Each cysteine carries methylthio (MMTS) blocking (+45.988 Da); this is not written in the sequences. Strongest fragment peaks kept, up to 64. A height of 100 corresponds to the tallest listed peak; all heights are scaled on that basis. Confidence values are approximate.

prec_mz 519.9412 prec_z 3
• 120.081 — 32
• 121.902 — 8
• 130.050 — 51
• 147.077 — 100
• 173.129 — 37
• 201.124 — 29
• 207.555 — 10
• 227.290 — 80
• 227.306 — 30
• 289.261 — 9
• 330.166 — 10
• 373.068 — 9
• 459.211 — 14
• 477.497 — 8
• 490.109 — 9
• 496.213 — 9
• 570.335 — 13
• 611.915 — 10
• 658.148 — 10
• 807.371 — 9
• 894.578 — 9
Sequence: SLEEIQALLNNSVQ
Reliability: fairly confident
Runners-up: none in contention
Mods: none | Molecular formula: C66H112N18O25 | Calculated monoisotopic mass: 1556.8046 Da | Mass error: -1.8 ppm | Bond coverage: 4 of 13 | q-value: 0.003 | Order not fixed by the main ion series: S1-L2, I5-V13
What each peak is:
mz,ion
130.050,y1-NH3
147.077,y1
173.129,a2
201.124,b2
330.166,b3
459.211,b4

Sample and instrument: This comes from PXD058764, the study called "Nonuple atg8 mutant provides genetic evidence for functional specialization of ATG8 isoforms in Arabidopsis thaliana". Species sampled: Arabidopsis thaliana. Recorded for this sample: strain: Col-0; material: seedlings, 7-day-old; extract: streptavidin pull-down of biotinylated proteins, on-bead trypsin digest. Proteolysis was carried out with trypsin. The fragmentation method was HCD, and the measurements were made on Orbitrap Exploris 480.